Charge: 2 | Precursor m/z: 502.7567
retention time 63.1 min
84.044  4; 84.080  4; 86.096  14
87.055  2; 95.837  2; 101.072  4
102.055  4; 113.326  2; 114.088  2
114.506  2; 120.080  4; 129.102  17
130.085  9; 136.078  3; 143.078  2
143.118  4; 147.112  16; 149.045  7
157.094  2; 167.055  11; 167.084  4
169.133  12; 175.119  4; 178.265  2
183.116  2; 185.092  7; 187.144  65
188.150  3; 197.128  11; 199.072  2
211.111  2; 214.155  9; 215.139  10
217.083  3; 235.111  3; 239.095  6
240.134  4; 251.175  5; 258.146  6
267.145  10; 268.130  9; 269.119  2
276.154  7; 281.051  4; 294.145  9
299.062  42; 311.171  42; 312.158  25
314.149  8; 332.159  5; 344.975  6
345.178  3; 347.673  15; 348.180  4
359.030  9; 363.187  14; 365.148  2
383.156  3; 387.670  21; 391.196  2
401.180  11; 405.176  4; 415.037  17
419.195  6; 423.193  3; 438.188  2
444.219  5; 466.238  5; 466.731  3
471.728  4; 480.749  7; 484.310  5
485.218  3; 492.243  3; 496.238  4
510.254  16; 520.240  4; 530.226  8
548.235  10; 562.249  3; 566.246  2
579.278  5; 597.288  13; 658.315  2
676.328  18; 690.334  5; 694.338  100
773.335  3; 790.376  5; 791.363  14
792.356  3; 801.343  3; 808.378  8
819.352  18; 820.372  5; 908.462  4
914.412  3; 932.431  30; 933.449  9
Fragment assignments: 84.080 imm K-17 | 87.055 imm N | 120.080 imm F | 129.102 y1-18 | 130.085 y1-17 | 147.112 y1 | 169.133 a2 | 197.128 b2 | 294.145 b3-17 | 311.171 b3 | 347.673 y6^2 | 391.196 b4-17 | 492.243 y4-18 | 510.254 y4 | 548.235 internal PSTFD | 579.278 b6-17 | 597.288 y5 | 676.328 y6-18 | 694.338 y6 | 790.376 y7-18 | 791.363 y7-17 | 808.378 y7
Ranking:
- PVNPSTFDK (98%)
Molecular formula: C45H69N11O15
Calculated mass: 1003.4975 Da
Error: +1.4 ppm
Intensity explained: 38%
Bond coverage: 5 of 8
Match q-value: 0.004

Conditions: Conditions of this sample: organism: Saccharomyces cerevisiae. The protease used was trypsin. The data were collected using HCD fragmentation.